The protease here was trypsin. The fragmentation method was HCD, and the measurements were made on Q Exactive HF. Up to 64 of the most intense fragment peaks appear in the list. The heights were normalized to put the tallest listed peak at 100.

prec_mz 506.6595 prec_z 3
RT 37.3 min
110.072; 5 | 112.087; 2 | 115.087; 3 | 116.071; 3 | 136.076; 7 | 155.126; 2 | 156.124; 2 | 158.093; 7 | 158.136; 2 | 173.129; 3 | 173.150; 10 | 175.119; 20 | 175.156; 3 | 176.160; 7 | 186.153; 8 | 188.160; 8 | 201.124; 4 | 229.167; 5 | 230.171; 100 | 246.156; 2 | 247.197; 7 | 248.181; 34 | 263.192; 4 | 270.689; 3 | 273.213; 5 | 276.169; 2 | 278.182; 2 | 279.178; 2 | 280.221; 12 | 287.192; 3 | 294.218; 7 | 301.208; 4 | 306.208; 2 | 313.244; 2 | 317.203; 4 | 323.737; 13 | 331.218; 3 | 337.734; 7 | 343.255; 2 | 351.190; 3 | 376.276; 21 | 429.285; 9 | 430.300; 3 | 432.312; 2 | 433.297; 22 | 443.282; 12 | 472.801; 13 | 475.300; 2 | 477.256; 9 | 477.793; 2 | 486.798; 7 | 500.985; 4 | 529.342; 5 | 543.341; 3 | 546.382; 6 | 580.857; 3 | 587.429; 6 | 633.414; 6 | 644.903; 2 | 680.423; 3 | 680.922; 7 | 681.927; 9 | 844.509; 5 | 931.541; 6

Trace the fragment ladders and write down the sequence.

Precursor m/z 506.6595 at 3+ works out to 1516.957 Da neutral mass.

y ions in order from the C-terminus, measured from water plus a proton (19.018):
y1 376.276: +357.258 = K(+229.16)
y2 433.297: +57.021 = G
y3 546.382: +113.085 = L/I
y4 633.414: +87.032 = S
y6 844.509: +211.095 = a gap that may be N + P (this step gives no order)
y7 931.541: +87.032 = S
Remaining mass between the last y ion and MH+: 586.42 = K(+229.16) with the terminal +229.16

These singly charged ions give only part of the sequence: (tmt)-K(tmt)S[211.095 Da]SLGK(tmt). Any L could be I.

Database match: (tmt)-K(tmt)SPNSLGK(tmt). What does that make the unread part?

PN weighs 211.096, for the gap of 211.095.
Calculated mass 1516.955 Da; observed 1516.957 Da.

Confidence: high, 99%
Peaks accounted for:
y1 +K(tmt): 376.276
y2 +G: 433.297
y3 +L: 546.382
y4 +S: 633.414
y6 +PN: 844.509
y7 +S: 931.541
b1 +(tmt)-K(tmt): 587.429
b1++: 294.218
b2++ +S: 337.734
b4++ +PN: 443.282
b5++ +S: 486.798
b6++ +L: 543.341
b5-H2O++: 477.793
parent-NH3+++: 500.985
cleaved tag: 230.171